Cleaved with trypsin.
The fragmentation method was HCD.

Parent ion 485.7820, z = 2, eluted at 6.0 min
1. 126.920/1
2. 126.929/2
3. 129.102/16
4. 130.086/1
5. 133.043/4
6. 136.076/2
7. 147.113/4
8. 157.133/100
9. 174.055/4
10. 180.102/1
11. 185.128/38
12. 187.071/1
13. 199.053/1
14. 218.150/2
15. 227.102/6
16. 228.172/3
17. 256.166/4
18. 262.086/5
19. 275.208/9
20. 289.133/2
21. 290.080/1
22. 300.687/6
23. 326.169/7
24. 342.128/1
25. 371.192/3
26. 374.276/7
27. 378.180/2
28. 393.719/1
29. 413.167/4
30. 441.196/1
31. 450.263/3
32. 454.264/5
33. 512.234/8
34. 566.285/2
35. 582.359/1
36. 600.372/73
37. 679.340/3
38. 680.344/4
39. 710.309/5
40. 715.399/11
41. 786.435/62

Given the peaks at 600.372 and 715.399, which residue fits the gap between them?
Observed difference: 115.027. Matching residue: aspartate (D). Residue mass: 115.027.

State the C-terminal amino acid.
That is lysine (K).

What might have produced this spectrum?
AIADPEVKK
Match probability: 99%
Other possibilities: none in contention

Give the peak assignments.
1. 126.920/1 [none]
2. 126.929/2 [none]
3. 129.102/16 [y1-H2O]
4. 130.086/1 [y1-NH3]
5. 133.043/4 [none]
6. 136.076/2 [none]
7. 147.113/4 [y1]
8. 157.133/100 [a2]
9. 174.055/4 [none]
10. 180.102/1 [none]
11. 185.128/38 [b2]
12. 187.071/1 [int(AD)]
13. 199.053/1 [none]
14. 218.150/2 [none]
15. 227.102/6 [int(PE)]
16. 228.172/3 [a3]
17. 256.166/4 [b3]
18. 262.086/5 [none]
19. 275.208/9 [y2]
20. 289.133/2 [none]
21. 290.080/1 [none]
22. 300.687/6 [y5(2+)]
23. 326.169/7 [int(PEV)]
24. 342.128/1 [int(DPE)]
25. 371.192/3 [b4]
26. 374.276/7 [y3]
27. 378.180/2 [none]
28. 393.719/1 [y7(2+)]
29. 413.167/4 [int(ADPE)]
30. 441.196/1 [int(DPEV)]
31. 450.263/3 [y8(2+)]
32. 454.264/5 [int(PEVK)]
33. 512.234/8 [none]
34. 566.285/2 [none]
35. 582.359/1 [y5-H2O]
36. 600.372/73 [y5]
37. 679.340/3 [none]
38. 680.344/4 [none]
39. 710.309/5 [none]
40. 715.399/11 [y6]
41. 786.435/62 [y7]

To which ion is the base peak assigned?
Assignment for m/z 157.133: a2, i.e. the first 2 residues (AI), charge 1+, minus CO.

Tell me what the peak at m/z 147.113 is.
Ion: y1. m/z: 147.113. Corresponds to the last residue (K), charge 1+.